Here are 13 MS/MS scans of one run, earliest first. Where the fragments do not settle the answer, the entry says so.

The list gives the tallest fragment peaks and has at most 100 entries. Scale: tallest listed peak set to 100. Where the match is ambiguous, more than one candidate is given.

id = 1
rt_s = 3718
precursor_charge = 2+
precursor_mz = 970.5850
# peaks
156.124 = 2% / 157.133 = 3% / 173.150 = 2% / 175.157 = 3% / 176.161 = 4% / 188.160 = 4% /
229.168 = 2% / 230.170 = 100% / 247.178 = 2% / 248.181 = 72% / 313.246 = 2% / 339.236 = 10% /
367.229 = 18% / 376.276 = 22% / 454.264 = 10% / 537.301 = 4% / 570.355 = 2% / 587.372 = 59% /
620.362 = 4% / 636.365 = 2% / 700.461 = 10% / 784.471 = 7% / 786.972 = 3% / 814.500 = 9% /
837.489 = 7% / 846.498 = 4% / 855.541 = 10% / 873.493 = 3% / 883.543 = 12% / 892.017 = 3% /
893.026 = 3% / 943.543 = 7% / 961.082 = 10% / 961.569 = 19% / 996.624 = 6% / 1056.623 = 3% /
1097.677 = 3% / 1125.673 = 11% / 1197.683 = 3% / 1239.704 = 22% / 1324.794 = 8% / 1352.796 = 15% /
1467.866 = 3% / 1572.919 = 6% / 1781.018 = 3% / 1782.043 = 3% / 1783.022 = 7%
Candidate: (+229.16)-TVLRDEIIAWHK(+229.16) via the M+1 peak
Probability correct: 0.60
Identified fragments:
m/z 230.170: tag ion
m/z 376.276: y1
m/z 961.569: precursor-17(2+)
m/z 883.543: y5
m/z 1125.673: y7
m/z 961.082: precursor-18(2+)
m/z 814.500: b5
m/z 943.543: b6
m/z 996.624: y6
m/z 1056.623: b7

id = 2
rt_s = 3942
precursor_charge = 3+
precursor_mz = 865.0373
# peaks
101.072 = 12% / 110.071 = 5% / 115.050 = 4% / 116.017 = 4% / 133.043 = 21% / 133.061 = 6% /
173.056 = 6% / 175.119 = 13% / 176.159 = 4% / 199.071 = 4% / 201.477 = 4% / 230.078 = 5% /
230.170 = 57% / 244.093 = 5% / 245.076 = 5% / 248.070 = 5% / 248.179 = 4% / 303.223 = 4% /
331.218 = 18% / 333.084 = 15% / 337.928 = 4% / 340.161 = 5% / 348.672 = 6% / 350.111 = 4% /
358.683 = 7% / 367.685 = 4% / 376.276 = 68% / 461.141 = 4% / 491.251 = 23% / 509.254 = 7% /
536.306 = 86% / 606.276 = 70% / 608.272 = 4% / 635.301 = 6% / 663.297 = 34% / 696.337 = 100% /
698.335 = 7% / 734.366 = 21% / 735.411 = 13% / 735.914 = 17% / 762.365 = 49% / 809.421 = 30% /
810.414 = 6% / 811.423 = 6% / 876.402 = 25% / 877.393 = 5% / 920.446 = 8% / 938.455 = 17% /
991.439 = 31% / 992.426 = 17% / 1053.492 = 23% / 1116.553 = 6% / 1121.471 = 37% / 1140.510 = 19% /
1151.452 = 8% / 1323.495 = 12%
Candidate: (+229.16)-TC(+57.02)N(+0.98)GVNDC(+57.02)GDQSDELC(+57.02)C(+57.02)K(+229.16) via the M+2 peak
Probability correct: 0.90
Monoisotopic mass: 2590.0810 Da
Bond coverage: 13 of 17
Identified fragments:
m/z 696.337: y3
m/z 536.306: y2
m/z 606.276: b3
m/z 376.276: y1
m/z 230.170: tag ion
m/z 762.365: b5
m/z 663.297: b4
m/z 991.439: b7
m/z 809.421: y4
m/z 876.402: b6
m/z 1053.492: y6
m/z 491.251: b2
m/z 133.043: C(cam) immonium
m/z 734.366: a5
m/z 331.218: b1
m/z 938.455: y5
m/z 333.084: internal C(+57.02)N(+0.98)G
m/z 101.072: Q immonium
m/z 920.446: y5-18
m/z 348.672: y3(2+)
m/z 173.056: internal N(+0.98)G
m/z 635.301: a4
m/z 340.161: y3-17(2+)
m/z 245.076: internal DE
m/z 230.078: internal ND
m/z 244.093: internal DQ
m/z 303.223: a1

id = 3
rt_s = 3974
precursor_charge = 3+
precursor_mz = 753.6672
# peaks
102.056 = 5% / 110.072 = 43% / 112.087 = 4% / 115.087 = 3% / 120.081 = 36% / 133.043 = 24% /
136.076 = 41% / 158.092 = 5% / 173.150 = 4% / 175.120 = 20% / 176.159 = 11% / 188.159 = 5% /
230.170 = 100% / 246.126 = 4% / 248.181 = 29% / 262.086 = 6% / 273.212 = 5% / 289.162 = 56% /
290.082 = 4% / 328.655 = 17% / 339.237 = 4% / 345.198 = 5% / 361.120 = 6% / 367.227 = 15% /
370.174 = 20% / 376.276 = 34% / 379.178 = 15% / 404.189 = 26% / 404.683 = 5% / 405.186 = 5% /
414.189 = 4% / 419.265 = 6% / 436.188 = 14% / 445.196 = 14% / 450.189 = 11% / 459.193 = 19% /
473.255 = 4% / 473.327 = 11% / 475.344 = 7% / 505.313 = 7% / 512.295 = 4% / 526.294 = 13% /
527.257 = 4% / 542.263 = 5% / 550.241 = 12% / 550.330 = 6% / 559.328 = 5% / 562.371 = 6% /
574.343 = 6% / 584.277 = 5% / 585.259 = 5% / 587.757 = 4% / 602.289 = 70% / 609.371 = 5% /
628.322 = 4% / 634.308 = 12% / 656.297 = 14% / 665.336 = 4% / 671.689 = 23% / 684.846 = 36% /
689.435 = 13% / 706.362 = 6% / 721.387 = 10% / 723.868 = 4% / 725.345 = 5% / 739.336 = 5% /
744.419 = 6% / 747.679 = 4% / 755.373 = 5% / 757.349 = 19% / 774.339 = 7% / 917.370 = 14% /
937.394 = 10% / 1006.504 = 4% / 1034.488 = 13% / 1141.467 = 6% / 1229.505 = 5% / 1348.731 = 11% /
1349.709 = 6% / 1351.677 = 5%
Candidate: (+229.16)-HC(+57.02)ETC(+57.02)ISGFYGDPTN(+0.98)GGR via the M+1 peak
Probability correct: 0.40
Identified fragments:
m/z 230.170: tag ion
m/z 602.289: y6
m/z 289.162: y3
m/z 110.072: H immonium
m/z 136.076: Y immonium
m/z 120.081: F immonium
m/z 404.189: y4
m/z 133.043: C(cam) immonium
m/z 370.174: b4-18(2+)
m/z 175.120: y1
m/z 757.349: b4
m/z 459.193: b5(2+)
m/z 328.655: b3(2+)
m/z 379.178: b4(2+)
m/z 367.227: b1
m/z 917.370: b5
m/z 656.297: b3
m/z 550.241: b7-18(2+)
m/z 450.189: b5-18(2+)
m/z 937.394: y9
m/z 774.339: y8
m/z 262.086: internal TC(+57.02)
m/z 739.336: b4-18
m/z 585.259: y6-17
m/z 158.092: y1-17
m/z 584.277: y6-18
m/z 102.056: E immonium
m/z 112.087: R-17 immonium
m/z 527.257: b2
m/z 587.757: b8(2+)
m/z 290.082: internal C(+57.02)E
m/z 339.237: a1

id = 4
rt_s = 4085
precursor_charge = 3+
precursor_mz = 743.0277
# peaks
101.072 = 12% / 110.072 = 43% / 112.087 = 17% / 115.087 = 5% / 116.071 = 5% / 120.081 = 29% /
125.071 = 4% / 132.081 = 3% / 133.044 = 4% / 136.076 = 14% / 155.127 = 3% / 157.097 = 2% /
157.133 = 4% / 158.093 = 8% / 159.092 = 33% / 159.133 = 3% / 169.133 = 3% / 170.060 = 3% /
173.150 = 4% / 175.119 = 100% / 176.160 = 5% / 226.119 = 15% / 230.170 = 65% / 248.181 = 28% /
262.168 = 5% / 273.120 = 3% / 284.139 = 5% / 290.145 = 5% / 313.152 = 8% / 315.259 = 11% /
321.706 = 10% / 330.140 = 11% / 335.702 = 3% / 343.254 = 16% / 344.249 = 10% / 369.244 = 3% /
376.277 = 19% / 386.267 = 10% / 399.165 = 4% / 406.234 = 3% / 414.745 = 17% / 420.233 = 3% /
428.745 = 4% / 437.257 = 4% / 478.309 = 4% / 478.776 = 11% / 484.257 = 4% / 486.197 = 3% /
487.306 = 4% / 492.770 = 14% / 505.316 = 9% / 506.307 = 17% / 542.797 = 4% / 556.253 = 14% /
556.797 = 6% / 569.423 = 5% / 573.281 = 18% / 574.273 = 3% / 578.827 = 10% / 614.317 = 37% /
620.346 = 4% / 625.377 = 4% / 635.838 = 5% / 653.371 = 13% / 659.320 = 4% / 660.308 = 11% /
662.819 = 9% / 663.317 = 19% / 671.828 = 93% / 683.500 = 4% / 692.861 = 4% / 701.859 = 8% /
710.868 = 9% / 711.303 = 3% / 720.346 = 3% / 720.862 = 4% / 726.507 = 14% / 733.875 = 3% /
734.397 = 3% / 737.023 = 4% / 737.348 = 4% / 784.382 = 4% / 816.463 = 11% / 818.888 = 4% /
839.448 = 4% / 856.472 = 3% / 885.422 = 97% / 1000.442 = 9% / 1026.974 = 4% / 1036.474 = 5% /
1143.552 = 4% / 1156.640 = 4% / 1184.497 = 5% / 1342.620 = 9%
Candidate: (+229.16)-RHFWQQDDPQSPWDR
Probability correct: 0.99
Monoisotopic mass: 2226.0558 Da
Bond coverage: 13 of 14
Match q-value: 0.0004
Identified fragments:
m/z 175.119: y1
m/z 885.422: y7
m/z 671.828: b8(2+)
m/z 230.170: tag ion
m/z 110.072: H immonium
m/z 614.317: b7(2+)
m/z 159.092: W immonium
m/z 120.081: F immonium
m/z 663.317: b8-17(2+)
m/z 573.281: y4
m/z 112.087: R-17 immonium
m/z 506.307: b2-17
m/z 226.119: internal PQ
m/z 556.253: y4-17
m/z 492.770: b5(2+)
m/z 653.371: b3-17
m/z 101.072: Q immonium
m/z 660.308: y5
m/z 386.267: b1
m/z 1000.442: y8
m/z 662.819: b8-18(2+)
m/z 505.316: b2-18
m/z 158.093: y1-17
m/z 313.152: internal PQS
m/z 556.797: b6(2+)
m/z 284.139: internal PW
m/z 262.168: b2(2+)
m/z 290.145: y2
m/z 737.348: precursor-17(3+)
m/z 399.165: internal PWD
m/z 1026.974: b14(2+)
m/z 428.745: b4(2+)
m/z 484.257: b5-17(2+)
m/z 784.382: b10(2+)
m/z 818.888: b11-18(2+)
m/z 737.023: precursor-18(3+)
m/z 839.448: b4-17
m/z 856.472: b4
m/z 720.346: b9(2+)
m/z 711.303: internal PQSPWD
m/z 486.197: internal SPWD
m/z 420.233: b4-17(2+)
m/z 273.120: y2-17
m/z 335.702: b3(2+)

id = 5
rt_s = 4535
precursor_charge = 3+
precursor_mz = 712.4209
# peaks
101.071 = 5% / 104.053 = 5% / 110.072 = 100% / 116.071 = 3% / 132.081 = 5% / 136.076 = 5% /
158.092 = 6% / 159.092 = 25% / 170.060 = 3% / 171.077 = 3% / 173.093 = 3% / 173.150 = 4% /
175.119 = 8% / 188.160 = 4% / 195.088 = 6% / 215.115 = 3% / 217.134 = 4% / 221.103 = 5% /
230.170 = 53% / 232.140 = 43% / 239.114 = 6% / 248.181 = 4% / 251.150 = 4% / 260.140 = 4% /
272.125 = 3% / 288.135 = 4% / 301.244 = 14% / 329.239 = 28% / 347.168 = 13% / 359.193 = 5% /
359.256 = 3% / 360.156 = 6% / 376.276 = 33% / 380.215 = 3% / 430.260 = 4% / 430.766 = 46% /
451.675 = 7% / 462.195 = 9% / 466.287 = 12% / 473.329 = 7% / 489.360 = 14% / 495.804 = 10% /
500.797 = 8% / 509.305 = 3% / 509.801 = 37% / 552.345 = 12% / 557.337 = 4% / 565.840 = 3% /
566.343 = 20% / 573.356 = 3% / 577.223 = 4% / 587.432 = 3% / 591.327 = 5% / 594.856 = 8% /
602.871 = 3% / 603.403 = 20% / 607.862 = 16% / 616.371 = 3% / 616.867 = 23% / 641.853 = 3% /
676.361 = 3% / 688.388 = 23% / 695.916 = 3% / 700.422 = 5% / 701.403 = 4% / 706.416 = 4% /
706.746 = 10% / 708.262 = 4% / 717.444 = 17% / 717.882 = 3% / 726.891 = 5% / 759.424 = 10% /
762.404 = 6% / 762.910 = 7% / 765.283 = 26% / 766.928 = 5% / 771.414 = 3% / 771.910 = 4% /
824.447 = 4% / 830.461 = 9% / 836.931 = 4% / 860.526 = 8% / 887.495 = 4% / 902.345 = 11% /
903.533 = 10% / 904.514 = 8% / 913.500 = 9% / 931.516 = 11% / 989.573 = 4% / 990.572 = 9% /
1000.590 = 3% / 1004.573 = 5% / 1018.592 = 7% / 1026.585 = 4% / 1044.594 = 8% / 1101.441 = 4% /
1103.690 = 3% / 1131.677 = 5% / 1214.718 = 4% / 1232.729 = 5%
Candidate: (+229.16)-K(+229.16)SADASLTWNNLK(+229.16)
Probability correct: 0.75
Identified fragments:
m/z 230.170: tag ion
m/z 430.766: b4(2+)
m/z 509.801: b6(2+)
m/z 376.276: y1
m/z 159.092: W immonium
m/z 616.867: b8(2+)
m/z 566.343: b7(2+)
m/z 603.403: y3
m/z 717.444: y4
m/z 607.862: b8-18(2+)
m/z 489.360: y2
m/z 466.287: b5(2+)
m/z 706.746: precursor-17(3+)
m/z 903.533: y5
m/z 860.526: b4
m/z 500.797: b6-18(2+)
m/z 1018.592: b6
m/z 1131.677: b7
m/z 1232.729: b8
m/z 766.928: b10(2+)
m/z 1004.573: y6
m/z 700.422: y4-17
m/z 706.416: precursor-18(3+)
m/z 1214.718: b8-18
m/z 557.337: b7-18(2+)
m/z 587.432: b1
m/z 1103.690: a7
m/z 1000.590: b6-18

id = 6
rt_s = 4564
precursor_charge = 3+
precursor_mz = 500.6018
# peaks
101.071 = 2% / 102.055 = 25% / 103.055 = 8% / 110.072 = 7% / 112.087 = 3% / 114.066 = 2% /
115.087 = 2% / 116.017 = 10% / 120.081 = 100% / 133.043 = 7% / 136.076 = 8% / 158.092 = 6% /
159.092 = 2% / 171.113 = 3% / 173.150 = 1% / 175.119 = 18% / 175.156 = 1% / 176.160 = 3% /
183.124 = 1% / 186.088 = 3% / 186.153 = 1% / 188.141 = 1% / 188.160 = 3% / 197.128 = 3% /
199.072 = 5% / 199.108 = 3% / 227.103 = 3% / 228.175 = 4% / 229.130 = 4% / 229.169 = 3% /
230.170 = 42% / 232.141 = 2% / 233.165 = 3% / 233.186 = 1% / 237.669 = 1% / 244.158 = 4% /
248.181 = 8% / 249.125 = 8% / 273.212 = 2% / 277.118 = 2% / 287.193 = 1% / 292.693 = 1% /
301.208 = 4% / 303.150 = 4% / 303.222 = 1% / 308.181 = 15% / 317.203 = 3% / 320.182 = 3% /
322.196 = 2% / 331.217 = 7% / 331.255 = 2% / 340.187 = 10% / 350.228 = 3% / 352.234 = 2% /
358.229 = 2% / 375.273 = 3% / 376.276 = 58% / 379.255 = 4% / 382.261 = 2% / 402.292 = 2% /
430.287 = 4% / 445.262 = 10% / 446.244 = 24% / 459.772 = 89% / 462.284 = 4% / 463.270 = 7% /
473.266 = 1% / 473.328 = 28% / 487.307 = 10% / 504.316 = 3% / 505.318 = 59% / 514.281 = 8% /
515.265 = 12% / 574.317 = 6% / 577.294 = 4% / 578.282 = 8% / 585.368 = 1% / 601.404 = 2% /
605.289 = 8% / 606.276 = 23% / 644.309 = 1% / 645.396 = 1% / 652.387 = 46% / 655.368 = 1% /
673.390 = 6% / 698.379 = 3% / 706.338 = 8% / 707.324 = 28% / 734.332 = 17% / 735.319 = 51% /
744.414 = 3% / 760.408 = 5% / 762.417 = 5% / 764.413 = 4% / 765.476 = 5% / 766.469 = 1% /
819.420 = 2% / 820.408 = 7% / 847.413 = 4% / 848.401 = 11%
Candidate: (+229.16)-TN(+0.98)C(+57.02)ELFEK(+229.16)
Probability correct: 0.95
Monoisotopic mass: 1498.7743 Da
Bond coverage: 7 of 7
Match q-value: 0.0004
Identified fragments:
m/z 120.081: F immonium
m/z 505.318: y2
m/z 376.276: y1
m/z 735.319: b4
m/z 652.387: y3
m/z 230.170: tag ion
m/z 707.324: a4
m/z 102.055: E immonium
m/z 446.244: b2
m/z 606.276: b3
m/z 848.401: b5
m/z 487.307: y2-18
m/z 578.282: a3
m/z 249.125: internal FE-28
m/z 820.408: a5
m/z 133.043: C(cam) immonium
m/z 331.217: b1
m/z 765.476: y4
m/z 244.158: y2-18(2+)
m/z 277.118: internal FE
m/z 303.222: a1

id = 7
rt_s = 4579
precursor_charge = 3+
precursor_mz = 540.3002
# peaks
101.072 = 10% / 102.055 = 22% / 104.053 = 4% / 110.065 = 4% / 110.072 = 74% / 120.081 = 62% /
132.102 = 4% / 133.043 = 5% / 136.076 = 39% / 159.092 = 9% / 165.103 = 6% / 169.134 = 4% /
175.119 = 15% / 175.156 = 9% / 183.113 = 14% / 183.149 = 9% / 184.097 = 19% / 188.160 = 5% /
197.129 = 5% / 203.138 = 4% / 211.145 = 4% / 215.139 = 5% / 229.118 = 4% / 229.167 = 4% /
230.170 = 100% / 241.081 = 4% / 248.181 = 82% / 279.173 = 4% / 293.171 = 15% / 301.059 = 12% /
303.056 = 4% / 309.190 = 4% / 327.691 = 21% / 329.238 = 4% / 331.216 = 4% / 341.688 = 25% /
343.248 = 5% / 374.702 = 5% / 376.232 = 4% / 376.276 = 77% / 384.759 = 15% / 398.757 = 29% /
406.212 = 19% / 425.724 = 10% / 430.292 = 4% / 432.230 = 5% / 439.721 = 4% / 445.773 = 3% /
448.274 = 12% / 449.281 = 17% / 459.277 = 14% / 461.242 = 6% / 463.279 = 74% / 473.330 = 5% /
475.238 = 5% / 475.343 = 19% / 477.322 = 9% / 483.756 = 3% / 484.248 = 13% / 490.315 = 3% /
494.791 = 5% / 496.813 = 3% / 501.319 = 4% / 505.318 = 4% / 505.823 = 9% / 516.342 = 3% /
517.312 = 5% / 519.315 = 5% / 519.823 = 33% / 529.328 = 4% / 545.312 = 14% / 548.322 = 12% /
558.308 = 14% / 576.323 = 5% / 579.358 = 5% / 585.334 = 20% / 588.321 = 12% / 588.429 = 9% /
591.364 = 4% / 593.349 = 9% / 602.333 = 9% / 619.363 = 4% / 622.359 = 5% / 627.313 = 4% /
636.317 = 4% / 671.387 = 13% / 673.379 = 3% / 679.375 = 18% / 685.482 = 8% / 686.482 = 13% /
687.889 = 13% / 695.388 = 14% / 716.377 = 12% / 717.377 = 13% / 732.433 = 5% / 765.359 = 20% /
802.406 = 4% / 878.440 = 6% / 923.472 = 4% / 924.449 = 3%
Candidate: (+229.16)-LSRSLDEEAGRR via the M+1 peak
Probability correct: 0.35
Identified fragments:
m/z 230.170: tag ion
m/z 102.055: E immonium
m/z 175.119: y1
m/z 459.277: y4
m/z 717.377: y6
m/z 588.321: y5
m/z 343.248: b1
m/z 331.216: y2
m/z 430.292: b2

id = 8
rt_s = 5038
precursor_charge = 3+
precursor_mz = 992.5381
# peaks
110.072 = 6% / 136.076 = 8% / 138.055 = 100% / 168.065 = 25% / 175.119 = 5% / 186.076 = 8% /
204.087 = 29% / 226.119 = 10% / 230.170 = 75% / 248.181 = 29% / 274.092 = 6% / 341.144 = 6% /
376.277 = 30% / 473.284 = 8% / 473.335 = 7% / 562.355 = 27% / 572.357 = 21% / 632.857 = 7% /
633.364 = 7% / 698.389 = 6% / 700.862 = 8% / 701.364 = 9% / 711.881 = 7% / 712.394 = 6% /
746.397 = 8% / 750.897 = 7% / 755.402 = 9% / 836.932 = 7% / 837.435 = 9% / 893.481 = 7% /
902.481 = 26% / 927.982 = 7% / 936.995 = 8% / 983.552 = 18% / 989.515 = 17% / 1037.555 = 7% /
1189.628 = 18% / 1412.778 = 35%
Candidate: (+229.16)-QSNNK(+229.16)YAASSYLSLSPNEWK(+229.16) via the M+1 peak
Probability correct: 0.99
Monoisotopic mass: 2973.5805 Da
Bond coverage: 10 of 19
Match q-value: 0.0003
Identified fragments:
m/z 230.170: tag ion
m/z 376.277: y1
m/z 562.355: y2
m/z 902.481: y5
m/z 1189.628: y8
m/z 989.515: y6
m/z 755.402: b10(2+)
m/z 837.435: b11(2+)+i
m/z 136.076: Y immonium
m/z 936.995: b13(2+)
m/z 746.397: b10-18(2+)
m/z 836.932: b11(2+)
m/z 711.881: b9(2+)
m/z 893.481: b12(2+)
m/z 633.364: b7(2+)+i
m/z 927.982: b13-18(2+)
m/z 632.857: b7(2+)
m/z 341.144: internal PNE

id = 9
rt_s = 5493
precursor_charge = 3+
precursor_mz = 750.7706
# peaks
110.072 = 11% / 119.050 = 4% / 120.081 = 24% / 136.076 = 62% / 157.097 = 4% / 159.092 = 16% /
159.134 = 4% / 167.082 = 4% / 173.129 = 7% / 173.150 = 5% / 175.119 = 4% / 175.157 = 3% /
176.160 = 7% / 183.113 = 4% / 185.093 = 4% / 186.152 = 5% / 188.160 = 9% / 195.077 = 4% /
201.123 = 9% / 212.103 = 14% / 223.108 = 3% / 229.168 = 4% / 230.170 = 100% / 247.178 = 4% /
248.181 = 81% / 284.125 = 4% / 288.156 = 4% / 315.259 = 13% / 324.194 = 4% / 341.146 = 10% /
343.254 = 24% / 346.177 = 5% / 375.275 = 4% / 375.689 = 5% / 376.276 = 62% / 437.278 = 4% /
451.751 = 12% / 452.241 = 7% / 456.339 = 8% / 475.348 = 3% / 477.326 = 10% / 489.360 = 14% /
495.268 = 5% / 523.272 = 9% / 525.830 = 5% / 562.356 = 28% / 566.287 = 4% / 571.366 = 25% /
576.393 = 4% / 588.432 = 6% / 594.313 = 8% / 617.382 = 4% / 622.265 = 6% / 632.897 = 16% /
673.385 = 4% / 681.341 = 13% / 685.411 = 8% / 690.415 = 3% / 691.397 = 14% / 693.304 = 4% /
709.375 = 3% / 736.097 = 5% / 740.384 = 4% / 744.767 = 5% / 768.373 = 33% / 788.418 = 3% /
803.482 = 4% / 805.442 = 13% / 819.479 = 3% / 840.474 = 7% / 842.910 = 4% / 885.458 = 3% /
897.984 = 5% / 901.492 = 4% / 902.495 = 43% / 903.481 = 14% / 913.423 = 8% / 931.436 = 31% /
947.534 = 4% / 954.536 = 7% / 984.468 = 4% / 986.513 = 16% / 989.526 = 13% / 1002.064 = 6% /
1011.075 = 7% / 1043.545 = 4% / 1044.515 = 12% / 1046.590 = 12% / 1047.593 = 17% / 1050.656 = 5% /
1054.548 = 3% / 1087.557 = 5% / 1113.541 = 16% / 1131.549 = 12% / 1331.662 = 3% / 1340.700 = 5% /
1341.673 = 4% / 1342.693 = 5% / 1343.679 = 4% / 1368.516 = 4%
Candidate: no reliable match

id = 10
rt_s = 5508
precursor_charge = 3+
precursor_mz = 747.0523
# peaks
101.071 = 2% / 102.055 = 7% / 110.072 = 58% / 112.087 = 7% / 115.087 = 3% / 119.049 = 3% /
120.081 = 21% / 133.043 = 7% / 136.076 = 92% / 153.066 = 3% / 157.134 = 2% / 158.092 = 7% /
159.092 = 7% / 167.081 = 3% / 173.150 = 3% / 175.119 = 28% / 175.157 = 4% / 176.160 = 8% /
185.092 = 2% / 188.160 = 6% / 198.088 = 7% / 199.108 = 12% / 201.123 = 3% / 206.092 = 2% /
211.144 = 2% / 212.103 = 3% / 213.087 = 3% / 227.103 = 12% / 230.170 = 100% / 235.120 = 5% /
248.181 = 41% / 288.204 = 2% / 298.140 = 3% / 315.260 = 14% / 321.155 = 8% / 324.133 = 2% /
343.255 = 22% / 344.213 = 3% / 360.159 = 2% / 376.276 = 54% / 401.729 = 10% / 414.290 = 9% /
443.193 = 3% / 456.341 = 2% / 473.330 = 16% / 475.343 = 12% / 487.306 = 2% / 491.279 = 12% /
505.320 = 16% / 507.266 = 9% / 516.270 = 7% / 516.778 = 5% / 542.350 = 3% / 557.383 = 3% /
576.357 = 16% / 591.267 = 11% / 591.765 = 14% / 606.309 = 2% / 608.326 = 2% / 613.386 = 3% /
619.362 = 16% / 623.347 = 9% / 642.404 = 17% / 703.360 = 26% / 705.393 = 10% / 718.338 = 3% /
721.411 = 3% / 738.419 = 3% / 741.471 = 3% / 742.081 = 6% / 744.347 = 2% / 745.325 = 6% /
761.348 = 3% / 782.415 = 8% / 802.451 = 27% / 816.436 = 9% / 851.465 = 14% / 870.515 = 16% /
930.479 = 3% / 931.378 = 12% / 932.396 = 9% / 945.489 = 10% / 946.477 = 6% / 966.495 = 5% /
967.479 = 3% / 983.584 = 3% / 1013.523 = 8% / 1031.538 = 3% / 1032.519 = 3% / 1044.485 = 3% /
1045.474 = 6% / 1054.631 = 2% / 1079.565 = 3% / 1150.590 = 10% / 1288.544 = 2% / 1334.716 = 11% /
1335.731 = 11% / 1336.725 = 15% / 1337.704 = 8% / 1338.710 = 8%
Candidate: (+229.16)-NFPDLNTYVYYNEK(+229.16) via the M+1 peak
Probability correct: 0.99
Monoisotopic mass: 2237.1410 Da
Bond coverage: 11 of 13
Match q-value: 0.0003
Identified fragments:
m/z 230.170: tag ion
m/z 136.076: Y immonium
m/z 376.276: y1
m/z 703.360: b4
m/z 120.081: F immonium
m/z 505.320: y2
m/z 619.362: y3
m/z 491.279: b2
m/z 945.489: y5
m/z 816.436: b5
m/z 1013.523: b7-18
m/z 782.415: y4
m/z 102.055: E immonium
m/z 930.479: b6
m/z 344.213: b1
m/z 1031.538: b7
m/z 487.306: y2-18

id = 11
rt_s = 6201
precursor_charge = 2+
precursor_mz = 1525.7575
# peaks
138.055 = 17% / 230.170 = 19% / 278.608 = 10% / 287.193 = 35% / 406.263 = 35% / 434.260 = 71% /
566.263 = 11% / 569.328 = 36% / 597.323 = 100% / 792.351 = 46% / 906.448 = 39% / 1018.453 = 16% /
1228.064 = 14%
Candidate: (+229.16)-GFYPPDIAVEWEITGQPEPENNYR
Probability correct: 0.90
Monoisotopic mass: 3049.4661 Da
Bond coverage: 7 of 23
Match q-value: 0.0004
Identified fragments:
m/z 597.323: b3
m/z 434.260: b2
m/z 792.351: y6
m/z 906.448: b6
m/z 569.328: a3
m/z 287.193: b1
m/z 406.263: a2
m/z 230.170: tag ion
m/z 1018.453: y8
m/z 566.263: y4

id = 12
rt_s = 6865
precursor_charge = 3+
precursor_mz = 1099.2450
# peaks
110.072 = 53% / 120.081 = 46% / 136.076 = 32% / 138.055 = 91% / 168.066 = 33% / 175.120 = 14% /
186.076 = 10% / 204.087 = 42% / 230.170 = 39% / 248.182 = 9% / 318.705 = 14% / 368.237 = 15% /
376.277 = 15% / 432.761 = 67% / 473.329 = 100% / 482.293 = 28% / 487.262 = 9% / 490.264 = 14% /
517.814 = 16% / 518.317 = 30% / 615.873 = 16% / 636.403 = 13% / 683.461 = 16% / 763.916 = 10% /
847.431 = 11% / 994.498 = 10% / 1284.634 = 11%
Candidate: (+229.16)-VVHAVEVALTAFNTQSN(+0.98)GSYFQLVEVSR
Probability correct: 0.45
Not ruled out: (+229.16)-VVHAVEVALTAFN(+0.98)TQSNGSYFQLVEVSR - 0.25; (+229.16)-VVHAVEVALTAFNTQSNGSYFQ(+0.98)LVEVSR - 0.05; (+229.16)-VVHAVEVALTAFNTQ(+0.98)SNGSYFQLVEVSR - 0.05
Identified fragments (top candidate):
m/z 432.761: b6(2+)
m/z 110.072: H immonium
m/z 120.081: F immonium
m/z 230.170: tag ion
m/z 136.076: Y immonium
m/z 482.293: b7(2+)
m/z 517.814: b8(2+)
m/z 615.873: b10-18(2+)
m/z 368.237: b5(2+)
m/z 490.264: y4
m/z 175.120: y1
m/z 318.705: b4(2+)
m/z 636.403: b4

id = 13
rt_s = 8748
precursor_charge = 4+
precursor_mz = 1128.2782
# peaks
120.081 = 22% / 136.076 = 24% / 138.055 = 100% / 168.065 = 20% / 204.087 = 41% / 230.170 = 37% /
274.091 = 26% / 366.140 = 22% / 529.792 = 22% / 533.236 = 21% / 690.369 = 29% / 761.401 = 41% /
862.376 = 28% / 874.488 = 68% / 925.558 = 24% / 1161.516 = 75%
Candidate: (+229.16)-EMVTALTTC(+57.02)C(+57.02)TLSEEFAC(+57.02)VDNLMDLVLGELC(+57.02)GINENR via the M+3 peak
Probability correct: 0.45
Not ruled out: (+229.16)-EMVTALTTC(+57.02)C(+57.02)TLSEEFAC(+57.02)VDN(+0.98)LMDLVLGELC(+57.02)GINENR via the M+2 peak - 0.15
Deamidation and a 13C precursor both add about 1 Da.
Identified fragments (top candidate):
m/z 1161.516: y10
m/z 874.488: b6
m/z 761.401: b5
m/z 230.170: tag ion
m/z 690.369: b4
m/z 862.376: y7
m/z 120.081: F immonium

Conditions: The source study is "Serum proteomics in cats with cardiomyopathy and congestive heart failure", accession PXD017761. The sample comes from Felis catus. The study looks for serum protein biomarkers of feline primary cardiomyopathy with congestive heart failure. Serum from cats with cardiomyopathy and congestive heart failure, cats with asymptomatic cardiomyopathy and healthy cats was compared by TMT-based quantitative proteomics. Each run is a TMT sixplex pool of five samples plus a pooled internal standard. Experimental condition: material: serum. Proteolysis was carried out with trypsin. The data come from Q Exactive.